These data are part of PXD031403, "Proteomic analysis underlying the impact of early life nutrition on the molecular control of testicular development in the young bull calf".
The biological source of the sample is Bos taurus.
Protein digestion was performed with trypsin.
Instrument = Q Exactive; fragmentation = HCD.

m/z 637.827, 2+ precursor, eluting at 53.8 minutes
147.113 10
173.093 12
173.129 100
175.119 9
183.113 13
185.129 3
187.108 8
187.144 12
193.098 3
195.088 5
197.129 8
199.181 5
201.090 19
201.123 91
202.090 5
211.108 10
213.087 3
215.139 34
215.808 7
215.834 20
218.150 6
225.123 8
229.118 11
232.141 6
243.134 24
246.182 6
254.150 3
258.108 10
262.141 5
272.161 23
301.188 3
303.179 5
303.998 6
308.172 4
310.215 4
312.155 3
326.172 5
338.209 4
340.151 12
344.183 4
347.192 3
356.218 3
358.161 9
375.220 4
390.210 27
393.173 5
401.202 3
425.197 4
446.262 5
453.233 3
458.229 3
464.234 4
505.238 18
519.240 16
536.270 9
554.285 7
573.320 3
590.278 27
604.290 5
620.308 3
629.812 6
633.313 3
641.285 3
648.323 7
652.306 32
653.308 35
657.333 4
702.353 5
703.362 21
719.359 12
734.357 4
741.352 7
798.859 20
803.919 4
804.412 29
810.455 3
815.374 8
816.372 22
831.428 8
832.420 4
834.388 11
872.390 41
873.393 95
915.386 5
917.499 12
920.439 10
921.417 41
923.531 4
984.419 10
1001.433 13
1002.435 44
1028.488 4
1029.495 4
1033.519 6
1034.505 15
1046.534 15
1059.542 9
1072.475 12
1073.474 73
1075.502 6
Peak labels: y1 = 147.113 | y2 = 218.150 | y3 = 347.192 | y5 = 519.240 | y6 = 590.278 | y7 = 703.362 | y8 = 804.412 | y9 = 917.499 | y10 = 1046.534 | b2 = 229.118 | b3 = 358.161 | b2-H2O = 211.108 | b3-H2O = 340.151 | b4-H2O = 453.233 | b5-H2O = 554.285 | a2 = 201.123 | internal ELT-H2O = 326.172 | internal ELT = 344.183
Possible sequences:
1) EVELTLAGDEAK, very high, 99%
Modified residues: none
Molecular formula: C54H91N13O22
Theoretical neutral mass: 1273.6402 Da
Cleavages seen: 9 of 11
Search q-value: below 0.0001
From protein: A-kinase anchoring protein 1 (AKAP1, E1BMU6)
Position in protein: 119-130
Apparently also in the isolation window: SLAEGYFDSAGR, charge 2, m/z 636.80; its peaks: y1 = 175.119 | y2 = 232.141 | b3 = 272.161 | y3 = 303.179 | y4 = 390.210 | b4 = 401.202 | y5 = 505.238 | y6 = 652.306 | y7 = 815.374 | y8 = 872.390 | y9 = 1001.433 | y10 = 1072.475